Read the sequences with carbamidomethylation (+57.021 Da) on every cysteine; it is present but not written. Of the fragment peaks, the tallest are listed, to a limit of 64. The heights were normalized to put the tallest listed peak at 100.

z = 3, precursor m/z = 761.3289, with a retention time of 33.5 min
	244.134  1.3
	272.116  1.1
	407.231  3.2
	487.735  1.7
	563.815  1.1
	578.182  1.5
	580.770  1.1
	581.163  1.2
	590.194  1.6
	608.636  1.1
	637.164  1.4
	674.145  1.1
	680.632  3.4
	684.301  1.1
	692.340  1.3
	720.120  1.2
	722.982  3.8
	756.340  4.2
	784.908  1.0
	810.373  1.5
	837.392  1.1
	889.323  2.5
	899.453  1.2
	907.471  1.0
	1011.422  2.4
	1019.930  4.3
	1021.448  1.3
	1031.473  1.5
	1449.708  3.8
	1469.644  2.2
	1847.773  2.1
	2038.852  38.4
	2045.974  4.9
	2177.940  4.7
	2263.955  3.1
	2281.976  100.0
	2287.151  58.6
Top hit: DKPDFECMVEGHTDDVPYK, 90%
Chemical formula: C98H144N24O35S2
Calculated monoisotopic mass: 2280.9667 Da
Matched intensity: 58%
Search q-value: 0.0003
Residues whose order the peaks leave open: D1-K2, P3-V9, T13-V16, P17-K19
Ion assignments:
	244.134  1.3 (b2+)
	272.116  1.1 (unknown)
	407.231  3.2 (y3+)
	487.735  1.7 (y8++)
	563.815  1.1 (unknown)
	578.182  1.5 (unknown)
	580.770  1.1 (y10++)
	581.163  1.2 (unknown)
	590.194  1.6 (unknown)
	608.636  1.1 (unknown)
	637.164  1.4 (unknown)
	674.145  1.1 (unknown)
	680.632  3.4 (unknown)
	684.301  1.1 (unknown)
	692.340  1.3 (unknown)
	720.120  1.2 (unknown)
	722.982  3.8 (unknown)
	756.340  4.2 (unknown)
	784.908  1.0 (unknown)
	810.373  1.5 (unknown)
	837.392  1.1 (y7+)
	889.323  2.5 (unknown)
	899.453  1.2 (unknown)
	907.471  1.0 (unknown)
	1011.422  2.4 (y17-NH3++)
	1019.930  4.3 (y17++)
	1021.448  1.3 (unknown)
	1031.473  1.5 (y9+)
	1449.708  3.8 (unknown)
	1469.644  2.2 (unknown)
	1847.773  2.1 (unknown)
	2038.852  38.4 (y17+)
	2045.974  4.9 (unknown)
	2177.940  4.7 (unknown)
	2263.955  3.1 (unknown)
	2281.976  100.0 (p+)
	2287.151  58.6 (unknown)

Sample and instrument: Sample species: Flavobacterium johnsoniae. For digestion, trypsin was used. Data were collected on timsTOF Pro.